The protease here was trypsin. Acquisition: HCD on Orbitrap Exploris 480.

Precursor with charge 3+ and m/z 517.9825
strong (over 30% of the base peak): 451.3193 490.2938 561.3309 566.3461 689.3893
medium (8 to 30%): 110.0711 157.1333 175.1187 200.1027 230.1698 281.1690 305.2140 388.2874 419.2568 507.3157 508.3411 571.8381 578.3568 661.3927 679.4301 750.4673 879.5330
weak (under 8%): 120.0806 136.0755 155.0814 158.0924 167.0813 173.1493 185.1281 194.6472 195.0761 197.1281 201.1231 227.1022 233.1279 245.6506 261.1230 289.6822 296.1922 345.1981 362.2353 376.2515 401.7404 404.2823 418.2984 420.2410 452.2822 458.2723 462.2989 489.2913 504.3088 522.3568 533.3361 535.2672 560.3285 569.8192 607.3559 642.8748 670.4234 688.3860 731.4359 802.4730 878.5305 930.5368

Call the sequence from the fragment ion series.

With m/z 517.9825 and charge 3+, the precursor has a neutral mass of 1550.926 Da.

With water plus a proton (19.018) as the starting point, the y ladder from the C-terminus reads:
y1 451.3193: +432.3015 = K(+304.21)
y2 566.3461: +115.0268 = D
y3 679.4301: +113.0840 = L/I
y4 750.4673: +71.0372 = A
From the last y ion up to MH+: 801.47 = an unread stretch

b ions in order from the N-terminus, measured from a proton (1.007):
b1 362.2353: +361.2280 = G with the terminal +304.21
b2 419.2568: +57.0215 = G
b3 490.2938: +71.0370 = A
b4 561.3309: +71.0371 = A
b5 689.3893: +128.0584 = Q
b6 802.4730: +113.0837 = L/I

Matched to [+304.2071]-GGAAQLALDK[+304.2071], 1550.928 Da calc. Caveat: nothing in these steps tells L from I.

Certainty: high, 99%
Peak assignments:
- y1 +K[+304.2071], 451.3193
- y2 +D, 566.3461
- y3 +L, 679.4301
- y4 +A, 750.4673
- b1 +[+304.2071]-G, 362.2353
- b2 +G, 419.2568
- b3 +A, 490.2938
- b4 +A, 561.3309
- b5 +Q, 689.3893
- b6 +L, 802.4730
- a3, 462.2989
- a4, 533.3361
- a5, 661.3927
- internal LA-CO, 157.1333
- internal LA, 185.1281
- internal AQ, 200.1027
- intact tag, 305.2140